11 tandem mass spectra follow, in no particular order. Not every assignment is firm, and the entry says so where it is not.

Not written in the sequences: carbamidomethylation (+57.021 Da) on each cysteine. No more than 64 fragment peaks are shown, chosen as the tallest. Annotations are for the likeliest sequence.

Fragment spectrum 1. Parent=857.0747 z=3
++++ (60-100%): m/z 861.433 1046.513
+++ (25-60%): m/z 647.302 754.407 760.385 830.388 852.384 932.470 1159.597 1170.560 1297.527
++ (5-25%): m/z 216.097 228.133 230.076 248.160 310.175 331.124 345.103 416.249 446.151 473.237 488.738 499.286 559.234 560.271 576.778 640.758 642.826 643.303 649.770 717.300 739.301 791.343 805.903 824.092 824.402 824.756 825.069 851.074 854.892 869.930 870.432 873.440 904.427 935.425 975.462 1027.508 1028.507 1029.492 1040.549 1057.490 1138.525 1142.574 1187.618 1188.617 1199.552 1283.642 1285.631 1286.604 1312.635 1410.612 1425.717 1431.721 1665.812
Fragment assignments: y2 at 310.18 | y3 at 473.24 | y4 at 560.27 | y5 at 647.30 | y6 at 760.39 | y7 at 861.43 | y8 at 932.47 | y9 at 1046.51 | y10 at 1159.60 | b6 at 739.30 | b7 at 852.38 | b11 at 1297.53 | b12 at 1410.61 | b15²⁺ at 854.89 | y9-H2O at 1028.51 | y9-NH3 at 1029.49 | y10-NH3 at 1142.57 | b7-H3PO4 at 754.41 | b8-H2O at 935.43 | b11-H3PO4 at 1199.55 | b11-NH3²⁺ at 640.76 | b12-H3PO4 at 1312.64 | b13-H3PO4 at 1425.72 | b15-H3PO4²⁺ at 805.90 | precursor-H2O³⁺ at 851.07 | internal TN at 216.10 | internal NI at 228.13 | internal ND at 230.08 | internal TND at 331.12 | internal NDD at 345.10 | internal TNDD at 446.15
Rank 1: KVS(ph)ETNITNDDLLNATLSSYYK (medium) or KVSET(ph)NITNDDLLNATLSSYYK (very low)
The doubt is over which residue is modified.

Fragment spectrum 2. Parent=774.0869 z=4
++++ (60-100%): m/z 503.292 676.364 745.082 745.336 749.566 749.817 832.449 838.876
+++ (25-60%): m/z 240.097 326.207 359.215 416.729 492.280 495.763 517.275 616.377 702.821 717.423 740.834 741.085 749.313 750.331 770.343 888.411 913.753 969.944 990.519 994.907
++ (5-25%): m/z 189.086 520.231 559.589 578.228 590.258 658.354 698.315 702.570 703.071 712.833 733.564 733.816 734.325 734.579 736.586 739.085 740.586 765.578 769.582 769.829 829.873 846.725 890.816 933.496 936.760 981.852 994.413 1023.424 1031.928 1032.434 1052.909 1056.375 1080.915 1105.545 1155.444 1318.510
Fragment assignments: y4 at 503.29 | y5 at 616.38 | y6 at 717.42 | y6²⁺ at 359.22 | y7 at 832.45 | y7²⁺ at 416.73 | y8 at 933.50 | y9 at 990.52 | y9²⁺ at 495.76 | y10 at 1105.55 | y13²⁺ at 712.83 | y14²⁺ at 770.34 | y15²⁺ at 838.88 | y15³⁺ at 559.59 | y16²⁺ at 888.41 | y17²⁺ at 969.94 | b2 at 189.09 | b9 at 1056.38 | b10 at 1155.44 | b10²⁺ at 578.23 | b11 at 1318.51 | b19²⁺ at 1080.92 | y15-H2O²⁺ at 829.87 | b19-H3PO4²⁺ at 1031.93 | precursor-H2O⁴⁺ at 769.58 | precursor-NH3⁴⁺ at 769.83 | b19-H3PO4²⁺ M+1 at 1032.43
Rank 1: STSS(ph)NHFTNVYVHDGDFDGTDTINNKK (very low) or STS(ph)SNHFTNVYVHDGDFDGTDTINNKK (very low) or STSSNHFT(ph)NVYVHDGDFDGTDTINNKK (very low) or S(ph)TSSNHFTNVYVHDGDFDGTDTINNKK (very low)
The doubt is over which residue is modified.

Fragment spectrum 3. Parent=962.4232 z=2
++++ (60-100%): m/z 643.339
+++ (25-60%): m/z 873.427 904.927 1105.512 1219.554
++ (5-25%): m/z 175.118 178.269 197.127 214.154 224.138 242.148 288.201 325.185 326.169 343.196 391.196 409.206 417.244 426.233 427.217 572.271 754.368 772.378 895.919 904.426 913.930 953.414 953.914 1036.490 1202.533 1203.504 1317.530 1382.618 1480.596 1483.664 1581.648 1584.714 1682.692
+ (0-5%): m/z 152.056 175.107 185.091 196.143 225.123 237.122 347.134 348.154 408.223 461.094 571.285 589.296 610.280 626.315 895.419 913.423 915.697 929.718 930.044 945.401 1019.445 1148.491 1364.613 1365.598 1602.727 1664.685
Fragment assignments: y1 at 175.12 | y2 at 288.20 | y3 at 417.24 | y5 at 643.34 | y6 at 772.38 | y7 at 873.43 | y8 at 1036.49 | y10 at 1317.53 | y11 at 1480.60 | y12 at 1581.65 | y13 at 1682.69 | b2 at 242.15 | b3 at 343.20 | y5-NH3 at 626.32 | y6-H2O at 754.37 | y9-H3PO4 at 1105.51 | y10-H3PO4 at 1219.55 | y10-H3PO4²⁺ at 610.28 | y11-H3PO4 at 1382.62 | y12-H3PO4 at 1483.66 | y13-H3PO4 at 1584.71 | y13-H2O at 1664.69 | b2-H2O at 224.14 | b2-NH3 at 225.12 | b3-H2O at 325.19 | b3-NH3 at 326.17 | b4-H2O at 426.23 | b4-NH3 at 427.22 | b5-H2O at 589.30 | a2 at 214.15 | precursor-H3PO4²⁺ at 913.42 | precursor-H2O²⁺ at 953.41 | precursor-NH3²⁺ at 953.91 | precursor-H3PO4²⁺ M+1 at 913.93
Rank 1: QLTTYNS(ph)YTEPEELR (high)

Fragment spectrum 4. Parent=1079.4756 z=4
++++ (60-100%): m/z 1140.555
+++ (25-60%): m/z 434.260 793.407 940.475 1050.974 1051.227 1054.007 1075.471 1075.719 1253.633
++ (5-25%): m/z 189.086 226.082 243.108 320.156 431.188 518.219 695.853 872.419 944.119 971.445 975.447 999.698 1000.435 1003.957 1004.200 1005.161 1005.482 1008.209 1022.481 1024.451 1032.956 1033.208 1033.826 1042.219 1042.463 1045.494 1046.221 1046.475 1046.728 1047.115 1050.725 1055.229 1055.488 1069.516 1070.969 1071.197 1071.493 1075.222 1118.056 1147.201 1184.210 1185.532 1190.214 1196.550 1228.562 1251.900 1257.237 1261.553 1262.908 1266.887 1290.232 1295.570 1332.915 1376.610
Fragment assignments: none
Rank 1: no peptide assigned

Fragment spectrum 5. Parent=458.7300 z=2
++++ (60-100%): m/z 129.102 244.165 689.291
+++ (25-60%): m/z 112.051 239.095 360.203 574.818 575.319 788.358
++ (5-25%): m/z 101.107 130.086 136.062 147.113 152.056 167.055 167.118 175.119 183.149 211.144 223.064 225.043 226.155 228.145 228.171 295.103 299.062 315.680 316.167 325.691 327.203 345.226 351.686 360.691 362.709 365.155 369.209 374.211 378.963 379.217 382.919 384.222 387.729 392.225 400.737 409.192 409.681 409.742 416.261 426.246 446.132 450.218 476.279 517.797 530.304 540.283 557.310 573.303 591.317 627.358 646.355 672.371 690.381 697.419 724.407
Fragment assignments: y1 at 147.11 | y2 at 244.17 | y5 at 689.29 | y6 at 788.36 | b2 at 228.17 | y1-H2O at 129.10 | y1-NH3 at 130.09 | y2-H2O at 226.16 | y3-H3PO4 at 327.20 | y5-H3PO4 at 591.32 | y6-H3PO4 at 690.38 | b2-NH3 at 211.14 | b3-NH3 at 374.21 | b5-H3PO4 at 575.32 | b6-H3PO4 at 672.37 | a1 at 101.11 | precursor-H3PO4²⁺ at 409.74 | precursor-NH3²⁺ at 450.22 | internal YTT(ph) at 446.13
Rank 1: KVYTT(ph)PK (fairly high) or KVYT(ph)TPK (very low)
The doubt is over which residue is modified.

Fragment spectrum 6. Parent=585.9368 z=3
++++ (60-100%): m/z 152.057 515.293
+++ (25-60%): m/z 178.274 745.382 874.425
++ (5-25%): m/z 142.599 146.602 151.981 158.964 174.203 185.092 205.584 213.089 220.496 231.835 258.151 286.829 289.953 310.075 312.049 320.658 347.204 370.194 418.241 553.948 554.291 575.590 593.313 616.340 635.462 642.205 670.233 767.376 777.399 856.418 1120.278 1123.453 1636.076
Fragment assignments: none
Rank 1: no confident match

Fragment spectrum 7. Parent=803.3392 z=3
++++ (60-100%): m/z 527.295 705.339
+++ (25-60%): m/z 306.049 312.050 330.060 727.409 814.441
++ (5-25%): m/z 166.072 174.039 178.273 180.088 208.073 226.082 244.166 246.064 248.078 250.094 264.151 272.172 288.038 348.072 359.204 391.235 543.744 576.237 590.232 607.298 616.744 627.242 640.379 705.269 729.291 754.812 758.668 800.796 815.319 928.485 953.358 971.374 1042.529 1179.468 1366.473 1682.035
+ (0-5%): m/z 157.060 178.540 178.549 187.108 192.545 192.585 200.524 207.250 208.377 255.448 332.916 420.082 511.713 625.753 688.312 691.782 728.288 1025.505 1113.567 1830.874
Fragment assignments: y2 at 272.17 | y3 at 359.20 | y5 at 527.30 | y5²⁺ at 264.15 | y6 at 640.38 | y7 at 727.41 | y8 at 814.44 | y9 at 928.49 | y10 at 1042.53 | y11 at 1113.57 | b6 at 627.24 | b7 at 728.29 | b8 at 815.32 | b13 at 1366.47 | y10-NH3 at 1025.51 | b10-H3PO4 at 971.37 | b14-H3PO4²⁺ at 691.78
Rank 1: SDESAHTSSS(ph)PEANNSSLPASPR (medium) or SDESAHTSS(ph)SPEANNSSLPASPR (very low)
The doubt is over which residue is modified.

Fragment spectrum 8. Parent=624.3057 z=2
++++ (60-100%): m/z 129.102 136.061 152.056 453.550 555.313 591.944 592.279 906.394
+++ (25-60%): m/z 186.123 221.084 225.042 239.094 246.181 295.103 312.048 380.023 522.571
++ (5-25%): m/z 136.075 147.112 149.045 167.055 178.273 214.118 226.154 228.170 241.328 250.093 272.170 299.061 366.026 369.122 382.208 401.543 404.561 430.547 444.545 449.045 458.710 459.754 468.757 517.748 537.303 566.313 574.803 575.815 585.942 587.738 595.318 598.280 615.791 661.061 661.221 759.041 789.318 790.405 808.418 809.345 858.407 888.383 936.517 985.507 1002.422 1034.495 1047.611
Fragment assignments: y1 at 147.11 | y2 at 246.18 | y5 at 555.31 | y7 at 809.35 | y8 at 906.39 | y9 at 1034.50 | y9²⁺ at 517.75 | b2 at 214.12 | b9 at 1002.42 | y1-H2O at 129.10 | y2-H2O at 228.17 | y5-H2O at 537.30 | y8-H3PO4 at 808.42 | y8-H2O at 888.38 | y9-H3PO4 at 936.52 | y9-H3PO4²⁺ at 468.76 | b6-H3PO4 at 595.32 | a2 at 186.12 | precursor-NH3²⁺ at 615.79 | internal PSS(ph)PPD at 661.22
Rank 1: NVKPSS(ph)PPDVK (fairly high) or NVKPS(ph)SPPDVK (very low)
The doubt is over which residue is modified.

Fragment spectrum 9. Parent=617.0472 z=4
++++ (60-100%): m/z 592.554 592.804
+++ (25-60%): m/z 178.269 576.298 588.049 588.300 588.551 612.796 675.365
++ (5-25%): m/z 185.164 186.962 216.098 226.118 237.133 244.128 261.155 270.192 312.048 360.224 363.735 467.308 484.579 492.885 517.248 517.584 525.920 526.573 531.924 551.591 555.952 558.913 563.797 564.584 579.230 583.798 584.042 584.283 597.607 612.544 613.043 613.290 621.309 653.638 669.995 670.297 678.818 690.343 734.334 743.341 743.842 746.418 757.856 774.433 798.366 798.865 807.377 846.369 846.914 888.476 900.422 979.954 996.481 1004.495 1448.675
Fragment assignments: y2 at 261.16 | y3 at 360.22 | y5 at 576.30 | y6 at 675.37 | y7 at 774.43 | y8 at 888.48 | y10²⁺ at 563.80 | y11²⁺ at 621.31 | y12²⁺ at 678.82 | y13²⁺ at 743.34 | y14²⁺ at 807.38 | y16²⁺ at 900.42 | b2 at 270.19 | b11²⁺ at 670.30 | b12³⁺ at 492.89 | b13³⁺ at 526.57 | b14²⁺ at 846.37 | b14³⁺ at 564.58 | b15³⁺ at 597.61 | y2-NH3 at 244.13 | y13-H2O²⁺ at 734.33 | y14-H2O²⁺ at 798.37 | y14-NH3²⁺ at 798.87 | b4-H3PO4 at 467.31 | b15-H3PO4²⁺ at 846.91 | b17-H2O²⁺ at 979.95 | b18-H3PO4²⁺ at 1004.50 | precursor-H3PO4⁴⁺ at 592.55 | precursor-H2O⁴⁺ at 612.54 | internal TN at 216.10 | precursor-H3PO4⁴⁺ M+1 at 592.80
Rank 1: RLS(ph)KTSVQEDDHTNVVSEVNK (medium) or RLSKT(ph)SVQEDDHTNVVSEVNK (very low) or RLSKTS(ph)VQEDDHTNVVSEVNK (very low)
The doubt is over which residue is modified.

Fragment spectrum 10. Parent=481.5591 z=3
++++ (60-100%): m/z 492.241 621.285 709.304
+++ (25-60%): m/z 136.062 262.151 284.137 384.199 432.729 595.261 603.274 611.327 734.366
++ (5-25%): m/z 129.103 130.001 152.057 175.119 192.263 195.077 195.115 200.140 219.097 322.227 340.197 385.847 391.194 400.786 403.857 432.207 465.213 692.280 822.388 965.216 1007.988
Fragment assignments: y1 at 175.12 | y2 at 262.15 | y3 at 391.19 | y4 at 492.24 | y5 at 621.29 | y6 at 734.37 | b5 at 595.26 | b6 at 709.30 | b7 at 822.39 | y5-H2O at 603.27 | b4-H3PO4 at 384.20 | b6-H3PO4 at 611.33 | b6-NH3 at 692.28
Rank 1: SRS(ph)AINIETESR (low) or S(ph)RSAINIETESR (low)
The doubt is over which residue is modified.

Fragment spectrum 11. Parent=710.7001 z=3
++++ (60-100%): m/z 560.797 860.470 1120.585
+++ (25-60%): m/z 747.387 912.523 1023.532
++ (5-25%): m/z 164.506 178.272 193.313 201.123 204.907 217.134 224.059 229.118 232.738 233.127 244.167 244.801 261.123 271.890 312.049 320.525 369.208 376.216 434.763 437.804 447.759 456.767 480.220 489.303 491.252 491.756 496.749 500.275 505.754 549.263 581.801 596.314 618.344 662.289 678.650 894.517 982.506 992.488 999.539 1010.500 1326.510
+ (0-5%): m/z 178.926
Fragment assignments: y3 at 376.22 | y4 at 489.30 | y5 at 618.34 | y6 at 747.39 | y7 at 860.47 | y8 at 1023.53 | y9 at 1120.59 | y9²⁺ at 560.80 | y10²⁺ at 596.31 | b9 at 1010.50 | b9²⁺ at 505.75 | b17²⁺ at 992.49 | b9-H3PO4 at 912.52 | b9-H3PO4²⁺ at 456.77 | b9-H2O²⁺ at 496.75 | a9 at 982.51 | internal TV at 201.12 | internal PY-CO at 233.13 | internal PY at 261.12
Rank 1: LRKSTVS(ph)SAPYLEELTQK (low) or LRKS(ph)TVSSAPYLEELTQK (very low) or LRKST(ph)VSSAPYLEELTQK (very low)
The doubt is over which residue is modified.

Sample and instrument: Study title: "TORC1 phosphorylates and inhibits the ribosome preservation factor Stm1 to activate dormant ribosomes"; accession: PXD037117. Species in the dataset: Saccharomyces cerevisiae and Homo sapiens. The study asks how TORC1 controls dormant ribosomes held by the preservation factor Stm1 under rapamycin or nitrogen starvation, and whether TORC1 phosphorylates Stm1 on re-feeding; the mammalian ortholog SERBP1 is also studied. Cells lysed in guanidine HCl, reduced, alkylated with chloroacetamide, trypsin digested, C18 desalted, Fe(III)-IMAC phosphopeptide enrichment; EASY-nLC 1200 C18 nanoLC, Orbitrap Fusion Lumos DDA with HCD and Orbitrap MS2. Spectra from Orbitrap Fusion Lumos.